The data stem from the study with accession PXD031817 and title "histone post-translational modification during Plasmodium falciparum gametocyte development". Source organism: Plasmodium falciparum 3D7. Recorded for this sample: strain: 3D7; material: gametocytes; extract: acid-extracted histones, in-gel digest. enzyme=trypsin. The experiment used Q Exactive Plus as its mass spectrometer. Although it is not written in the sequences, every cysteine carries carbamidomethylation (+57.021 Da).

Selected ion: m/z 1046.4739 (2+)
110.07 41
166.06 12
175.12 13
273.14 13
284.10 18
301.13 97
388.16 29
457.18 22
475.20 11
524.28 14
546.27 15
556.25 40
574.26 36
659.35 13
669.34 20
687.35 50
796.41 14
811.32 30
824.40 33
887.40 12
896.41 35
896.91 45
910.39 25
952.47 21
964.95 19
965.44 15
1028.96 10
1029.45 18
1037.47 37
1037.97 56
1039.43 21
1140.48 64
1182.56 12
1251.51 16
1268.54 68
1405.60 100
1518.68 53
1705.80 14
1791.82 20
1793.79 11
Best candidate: YHSSVLHQTEVTCNTCR (99%)
Modified residues: only the fixed ones | Elemental formula: C85H134N28O30S2 | Monoisotopic mass: 2090.9262 Da | Mass error: +3.4 ppm | Explained intensity: 91% | From protein: HSP40, subfamily A (PF3D7_1437900, Q8IL88) | Stretches of unproven order: T12-C16
Peak identities:
mz,ion
110.07,H immonium
175.12,y1
273.14,a2
301.13,b2
388.16,b3
457.18,b4-H2O
475.20,b4
546.27,a5
556.25,b5-H2O
574.26,b5
659.35,a6
669.34,b6-H2O
687.35,b6
796.41,a7
811.32,y6
824.40,b7
887.40,y15-H2O++
896.41,y15++
896.91,y15++ isotope
910.39,y7
952.47,b8
964.95,y16++
1037.47,precursor-H2O++
1037.97,precursor-NH3++
1039.43,y8
1140.48,y9
1182.56,b10
1251.51,y10-NH3
1268.54,y10
1405.60,y11
1518.68,y12
1791.82,y15